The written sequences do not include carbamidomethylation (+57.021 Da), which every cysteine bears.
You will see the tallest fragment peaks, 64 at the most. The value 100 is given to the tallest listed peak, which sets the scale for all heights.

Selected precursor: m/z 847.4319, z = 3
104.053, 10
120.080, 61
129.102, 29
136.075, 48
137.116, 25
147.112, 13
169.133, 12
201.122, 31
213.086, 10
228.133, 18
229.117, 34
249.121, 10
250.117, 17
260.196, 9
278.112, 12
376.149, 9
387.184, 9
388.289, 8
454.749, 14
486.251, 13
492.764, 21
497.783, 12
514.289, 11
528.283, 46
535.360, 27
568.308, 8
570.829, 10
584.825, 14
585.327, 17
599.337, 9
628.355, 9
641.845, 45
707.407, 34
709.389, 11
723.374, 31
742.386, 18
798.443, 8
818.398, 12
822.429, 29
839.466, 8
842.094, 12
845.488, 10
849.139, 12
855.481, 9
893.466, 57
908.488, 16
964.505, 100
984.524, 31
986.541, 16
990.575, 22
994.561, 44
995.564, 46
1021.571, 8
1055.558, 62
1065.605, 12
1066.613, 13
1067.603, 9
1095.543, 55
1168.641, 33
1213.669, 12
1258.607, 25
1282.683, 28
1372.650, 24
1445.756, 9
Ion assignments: [(104.053, "imm(M)"), (120.080, "imm(F)"), (129.102, "y(1)-H2O"), (136.075, "imm(Y)"), (147.112, "y(1)"), (228.133, "internal LN"), (250.117, "internal NY-CO"), (260.196, "y(2)"), (278.112, "internal NY"), (388.289, "y(3)"), (492.764, "b(8)^2"), (528.283, "b(9)^2"), (535.360, "y(4)"), (584.825, "b(10)^2"), (585.327, "b(10)^2+i"), (628.355, "b(5)"), (641.845, "b(11)^2"), (707.407, "y(6)"), (723.374, "b(12)^2"), (822.429, "y(7)"), (855.481, "b(7)"), (893.466, "y(8)"), (964.505, "y(9)"), (984.524, "b(8)"), (1055.558, "b(9)"), (1095.543, "y(10)"), (1168.641, "b(10)"), (1258.607, "y(11)"), (1282.683, "b(11)"), (1372.650, "y(12)"), (1445.756, "b(12)")]
Leading candidate: FPNRLNLEAINYMAADGDFKIK
Match probability: 99%
Modifications: none
Chemical formula: C115H178N30O33S
Explained intensity: 65%
Cleavages seen: 15 of 21
Protein match: Galectin-1 (LGALS1, P09382)
Residues: 109-130
Protein's organism: Homo sapiens
Residues the ladder does not order: F1-L5, N6-L7, G17-D18

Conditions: Sample source (organism): Homo sapiens. Digest: trypsin. Fragmented by HCD.